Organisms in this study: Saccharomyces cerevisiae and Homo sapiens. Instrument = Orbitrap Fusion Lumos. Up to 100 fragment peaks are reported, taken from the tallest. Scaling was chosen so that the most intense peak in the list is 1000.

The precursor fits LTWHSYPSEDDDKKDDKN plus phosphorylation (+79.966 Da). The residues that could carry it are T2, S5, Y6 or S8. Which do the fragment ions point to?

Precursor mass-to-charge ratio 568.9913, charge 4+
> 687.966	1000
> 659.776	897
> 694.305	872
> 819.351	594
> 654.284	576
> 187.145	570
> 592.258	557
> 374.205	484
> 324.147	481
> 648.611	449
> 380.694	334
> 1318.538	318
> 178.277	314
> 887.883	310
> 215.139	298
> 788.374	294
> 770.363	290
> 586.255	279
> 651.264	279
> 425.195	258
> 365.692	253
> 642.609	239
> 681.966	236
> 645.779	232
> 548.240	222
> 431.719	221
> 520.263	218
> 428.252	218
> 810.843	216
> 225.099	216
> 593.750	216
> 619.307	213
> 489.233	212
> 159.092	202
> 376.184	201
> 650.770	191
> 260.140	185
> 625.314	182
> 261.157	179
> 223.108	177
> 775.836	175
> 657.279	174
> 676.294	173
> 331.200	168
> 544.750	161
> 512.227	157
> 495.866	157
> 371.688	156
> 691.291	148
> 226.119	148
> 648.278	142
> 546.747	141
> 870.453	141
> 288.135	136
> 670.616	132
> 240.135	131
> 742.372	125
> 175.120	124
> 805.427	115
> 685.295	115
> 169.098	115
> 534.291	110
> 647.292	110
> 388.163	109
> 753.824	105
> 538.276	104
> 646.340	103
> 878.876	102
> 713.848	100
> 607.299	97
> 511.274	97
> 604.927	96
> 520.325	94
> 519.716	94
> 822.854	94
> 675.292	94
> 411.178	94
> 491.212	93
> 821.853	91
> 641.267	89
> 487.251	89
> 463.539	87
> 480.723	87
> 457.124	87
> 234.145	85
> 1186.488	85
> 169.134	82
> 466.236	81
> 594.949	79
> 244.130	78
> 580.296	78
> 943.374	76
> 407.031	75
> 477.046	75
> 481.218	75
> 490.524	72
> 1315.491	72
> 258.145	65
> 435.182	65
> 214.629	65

Looking at y12^3+ at 495.866 and b6 at 788.374, the match is with S8, not with Y6. S8 fits y12^3+ at 495.866, b5 at 625.314 and b6 at 788.374; the alternative, S5, fails to. The modification must be on S8, not on T2, to fit b2 at 215.139, b5 at 625.314 and b6 at 788.374. The site is S8: LTWHSYPS(ph)EDDDKKDDKN.

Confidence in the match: 0.99
Peak identities: [(694.305, "y12-H3PO4^2+"), (819.351, "y14-H3PO4^2+"), (187.145, "a2"), (374.205, "y6^2+"), (887.883, "y15-H3PO4^2+"), (215.139, "b2"), (788.374, "b6"), (770.363, "b6-H2O"), (425.195, "internal TWH"), (365.692, "y6-NH3^2+"), (645.779, "y11-H3PO4^2+"), (431.719, "y7^2+"), (619.307, "y5"), (489.233, "y8^2+"), (159.092, "immonium W"), (376.184, "y3"), (625.314, "b5"), (261.157, "y2"), (775.836, "y13-H3PO4^2+"), (657.279, "b11-H3PO4^2+"), (512.227, "internal TWHS"), (495.866, "y12^3+"), (546.747, "y9^2+"), (388.163, "internal HSY"), (538.276, "b4"), (607.299, "b5-H2O"), (411.178, "internal WHS"), (491.212, "y4"), (487.251, "internal DDKK"), (480.723, "y8-NH3^2+"), (244.130, "y2-NH3"), (481.218, "y8-NH3^2+ 13C")]